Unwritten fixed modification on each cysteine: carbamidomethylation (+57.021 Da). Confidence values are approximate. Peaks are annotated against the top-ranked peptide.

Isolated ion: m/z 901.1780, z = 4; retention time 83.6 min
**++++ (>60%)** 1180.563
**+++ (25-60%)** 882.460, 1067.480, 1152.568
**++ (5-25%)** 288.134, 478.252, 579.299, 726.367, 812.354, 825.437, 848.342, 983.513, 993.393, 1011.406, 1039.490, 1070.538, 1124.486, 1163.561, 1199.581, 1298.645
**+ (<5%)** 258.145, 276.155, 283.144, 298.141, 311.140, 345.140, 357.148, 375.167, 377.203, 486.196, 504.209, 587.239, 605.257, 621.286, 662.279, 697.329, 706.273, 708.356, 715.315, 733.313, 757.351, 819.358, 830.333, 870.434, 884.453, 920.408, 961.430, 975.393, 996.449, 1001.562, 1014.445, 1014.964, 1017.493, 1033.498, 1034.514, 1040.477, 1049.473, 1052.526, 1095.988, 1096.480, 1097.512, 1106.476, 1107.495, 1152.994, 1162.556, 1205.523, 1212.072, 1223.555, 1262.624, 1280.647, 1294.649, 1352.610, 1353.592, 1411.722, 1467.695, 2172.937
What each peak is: 276.155 -> y2 +EK; 377.203 -> y3 +T; 478.252 -> y4 +T; 579.299 -> y5 +T; 726.367 -> y6 +F; 825.437 -> y7 +V; 882.460 -> y8 +G; 983.513 -> y9 +T; 1070.538 -> y10 +S; 1199.581 -> y11 +E; 1298.645 -> y12 +V; 1411.722 -> y13 +I; 311.140 -> b2 +FY; 697.329 -> b5 +TER; 812.354 -> b6 +D; 996.449 -> b8 +PS; 1067.480 -> b9 +A; 1180.563 -> b10 +I; 1467.695 -> b12 +PW[Trp->Kynurenin]; 1014.445 -> b18(2+); 1095.988 -> b19(2+) +Y; 258.145 -> y2-H2O; 708.356 -> y6-H2O; 1052.526 -> y10-H2O; 1280.647 -> y12-H2O; 1049.473 -> b9-H2O; 1162.556 -> b10-H2O; 2172.937 -> b19-H2O; 283.144 -> a2; 1039.490 -> a9; 1152.568 -> a10; 288.134 -> int PW[Trp->Kynurenin]; 345.140 -> int TGAD; 375.167 -> int PW[Trp->Kynurenin]S; 504.209 -> int PW[Trp->Kynurenin]SE; 605.257 -> int PW[Trp->Kynurenin]SET; 662.279 -> int PW[Trp->Kynurenin]SETG
Peptide candidates: {"FYTERDPSAIPW[Trp->Kynurenin]SETGADYIVESTGVFTTTEK": 0.85, "other": 0.15}
Chemical formula: C161H237N37O57 | Explained intensity: 75% | Protein: Glyceraldehyde-3-phosphate dehydrogenase (GPD, Q8WZN0) | Position in protein: 75-106 | Species: Sordaria macrospora

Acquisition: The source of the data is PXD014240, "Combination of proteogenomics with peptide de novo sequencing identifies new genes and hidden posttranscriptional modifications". Sample: Sordaria macrospora. Proteolytic enzyme: trypsin.